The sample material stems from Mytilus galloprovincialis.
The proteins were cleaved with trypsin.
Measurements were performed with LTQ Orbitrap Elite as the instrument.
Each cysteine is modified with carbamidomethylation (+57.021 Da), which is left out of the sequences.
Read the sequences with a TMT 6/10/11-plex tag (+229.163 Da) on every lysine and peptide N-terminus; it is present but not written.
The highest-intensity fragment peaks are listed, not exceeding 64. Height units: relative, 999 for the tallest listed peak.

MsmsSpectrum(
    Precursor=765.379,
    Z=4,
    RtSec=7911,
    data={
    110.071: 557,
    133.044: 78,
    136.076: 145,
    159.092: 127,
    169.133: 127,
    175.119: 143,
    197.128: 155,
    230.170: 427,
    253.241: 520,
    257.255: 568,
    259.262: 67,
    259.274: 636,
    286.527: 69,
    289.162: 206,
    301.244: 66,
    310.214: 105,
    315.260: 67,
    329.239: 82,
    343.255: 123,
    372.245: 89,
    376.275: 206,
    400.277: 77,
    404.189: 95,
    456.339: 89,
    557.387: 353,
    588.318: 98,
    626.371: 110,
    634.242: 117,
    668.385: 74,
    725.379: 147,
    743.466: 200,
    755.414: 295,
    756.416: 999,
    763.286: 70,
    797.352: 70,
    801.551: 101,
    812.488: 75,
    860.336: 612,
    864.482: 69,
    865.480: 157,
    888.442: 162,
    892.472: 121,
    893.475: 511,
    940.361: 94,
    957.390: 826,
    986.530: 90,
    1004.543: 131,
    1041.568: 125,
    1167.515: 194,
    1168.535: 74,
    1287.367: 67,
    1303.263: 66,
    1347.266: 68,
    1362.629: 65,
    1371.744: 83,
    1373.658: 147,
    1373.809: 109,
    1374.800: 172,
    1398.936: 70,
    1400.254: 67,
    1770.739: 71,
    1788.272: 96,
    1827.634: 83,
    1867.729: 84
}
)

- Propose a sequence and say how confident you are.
  IITWCTYHKDDPLPPEDDDNR, probability 99%

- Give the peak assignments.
  y1 at 175.119; y2 at 289.162; y3 at 404.189; y5 at 634.242; y6 at 763.286; y7 at 860.336; y8 at 957.390; b1 at 343.255; b2 at 456.339; b3 at 557.387; b4 at 743.466; b6 at 1004.543; y8-NH3 at 940.361; b6-H2O at 986.530; a1 at 315.260; int(KDD) at 588.318; int(HKDD) at 725.379; immonium H at 110.071; immonium C(cam) at 133.044; immonium Y at 136.076; immonium W at 159.092; whole tag at 230.170

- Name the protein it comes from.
  S-phase kinase-associated protein 1 (MGAL_10B079707, A0A8B6GBX1), residues 96 to 116 (other genes whose proteins hold it: 1).

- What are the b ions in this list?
  b1, b2, b3, b4 and b6.

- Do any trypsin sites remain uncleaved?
  The number of missed sites is 1: after K9.

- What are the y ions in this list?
  y1, y2, y3, y5, y6, y7 and y8.